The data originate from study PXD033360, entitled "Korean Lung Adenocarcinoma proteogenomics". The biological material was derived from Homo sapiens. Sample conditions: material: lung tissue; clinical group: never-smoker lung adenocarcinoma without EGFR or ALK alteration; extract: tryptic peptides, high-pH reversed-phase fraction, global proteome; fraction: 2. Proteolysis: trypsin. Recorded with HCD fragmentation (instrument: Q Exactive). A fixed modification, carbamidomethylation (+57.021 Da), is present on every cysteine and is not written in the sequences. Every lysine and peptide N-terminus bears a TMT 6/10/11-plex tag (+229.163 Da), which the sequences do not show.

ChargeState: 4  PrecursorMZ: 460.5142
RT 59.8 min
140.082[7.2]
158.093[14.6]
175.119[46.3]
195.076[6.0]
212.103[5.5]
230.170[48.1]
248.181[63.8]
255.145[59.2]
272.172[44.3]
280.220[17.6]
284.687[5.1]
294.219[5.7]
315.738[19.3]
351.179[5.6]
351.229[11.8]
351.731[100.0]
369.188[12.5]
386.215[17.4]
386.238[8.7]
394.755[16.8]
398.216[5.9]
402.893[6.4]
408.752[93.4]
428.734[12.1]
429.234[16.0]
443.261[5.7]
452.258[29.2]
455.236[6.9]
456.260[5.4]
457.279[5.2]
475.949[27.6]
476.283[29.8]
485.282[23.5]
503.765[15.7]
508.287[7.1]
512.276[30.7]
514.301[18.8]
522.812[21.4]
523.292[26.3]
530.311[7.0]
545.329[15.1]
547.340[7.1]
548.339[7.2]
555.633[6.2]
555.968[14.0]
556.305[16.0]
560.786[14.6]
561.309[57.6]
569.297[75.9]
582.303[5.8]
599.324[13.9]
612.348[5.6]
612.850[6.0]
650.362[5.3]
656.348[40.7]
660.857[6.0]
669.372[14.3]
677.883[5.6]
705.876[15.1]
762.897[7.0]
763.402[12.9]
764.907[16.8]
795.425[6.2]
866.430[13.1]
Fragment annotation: y1 +R = 175.119 | y2 +P = 272.172 | y3 +N = 386.215 | y4 +V = 485.282 | y5 +N = 599.324 | y6 +G = 656.348 | y9++ +PNR = 512.276 | y10++ +N = 569.297 | b1++ +K = 294.219 | b2++ +D = 351.731 | b3++ +N = 408.752 | b4++ +P = 457.279 | b5++ +N = 514.301 | b8++ +RGN = 677.883 | b8+++ = 452.258 | b10+++ +VN = 523.292 | y1-NH3 = 158.093 | y2-NH3 = 255.145 | y3-NH3 = 369.188 | y5-NH3 = 582.303 | y7-NH3 = 795.425 | y7-NH3++ = 398.216 | y8-NH3++ = 455.236 | y9-NH3++ = 503.765 | y10-NH3++ = 560.786 | b7-NH3++ = 612.348 | b8-NH3++ = 669.372 | p-NH3++++ = 456.260 | int NP = 212.103 | whole tag = 230.170 | b7-NH3++ 13C = 612.850
Best hit: KDNPNRGNVNPR, probability 99%
Modified residues: only the fixed ones
Chemical formula: C71[13C]8H133N25[15N]2O23
Theoretical neutral mass: 1838.0277 Da
Intensity explained: 62%
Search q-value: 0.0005
Protein match: Actin-binding protein WASF2 (WASF2, Q9Y6W5)
Protein's organism: Homo sapiens
Measured neutral mass: 1838.028 Da
Order taken from the database: none